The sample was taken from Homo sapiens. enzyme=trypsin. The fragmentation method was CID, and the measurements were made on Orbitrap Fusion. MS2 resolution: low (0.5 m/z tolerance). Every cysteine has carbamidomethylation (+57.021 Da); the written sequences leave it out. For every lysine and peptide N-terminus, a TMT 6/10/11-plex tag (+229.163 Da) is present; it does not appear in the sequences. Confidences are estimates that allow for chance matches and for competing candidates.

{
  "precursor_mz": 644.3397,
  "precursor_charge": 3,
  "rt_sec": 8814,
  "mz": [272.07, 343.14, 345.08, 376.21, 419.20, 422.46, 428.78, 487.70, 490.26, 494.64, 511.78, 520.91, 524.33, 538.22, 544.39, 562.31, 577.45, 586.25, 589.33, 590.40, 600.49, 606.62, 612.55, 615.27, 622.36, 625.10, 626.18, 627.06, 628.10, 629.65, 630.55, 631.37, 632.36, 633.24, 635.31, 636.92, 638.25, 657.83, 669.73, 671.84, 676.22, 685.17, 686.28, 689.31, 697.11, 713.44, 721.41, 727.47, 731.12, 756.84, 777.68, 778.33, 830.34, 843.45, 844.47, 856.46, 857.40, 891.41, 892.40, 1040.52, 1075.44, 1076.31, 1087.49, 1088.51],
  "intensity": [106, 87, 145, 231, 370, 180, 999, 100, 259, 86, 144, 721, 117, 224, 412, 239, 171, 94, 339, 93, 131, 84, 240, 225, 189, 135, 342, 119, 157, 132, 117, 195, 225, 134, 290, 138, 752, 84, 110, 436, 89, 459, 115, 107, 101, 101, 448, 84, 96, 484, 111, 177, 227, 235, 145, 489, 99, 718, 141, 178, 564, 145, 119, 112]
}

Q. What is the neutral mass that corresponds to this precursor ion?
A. Multiplying (m/z − 1.00728) by 3 gives a neutral mass of 1929.997 Da.

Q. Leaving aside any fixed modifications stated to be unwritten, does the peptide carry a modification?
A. No modifications to list.

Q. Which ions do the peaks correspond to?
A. y2 = 272.07; b1 = 343.14; y3 = 419.20; y8(2+) = 428.78; y4 = 490.26; y10(2+) = 520.91; b7(2+) = 538.22; y5 = 589.33; y5 M+1 = 590.40; b9(2+) = 615.27; precursor-H2O(3+) = 638.25; b10(2+) = 671.84; b3 = 689.31; b11(2+) = 721.41; b12(2+) = 756.84; b13(2+) = 830.34; y8 = 856.46; y8 M+1 = 857.40; b5 = 891.41; b5 M+1 = 892.40; y10 = 1040.52; b7 = 1075.44; b7 M+1 = 1076.31

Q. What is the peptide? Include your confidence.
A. IWCSDPSPGIVAFPR - high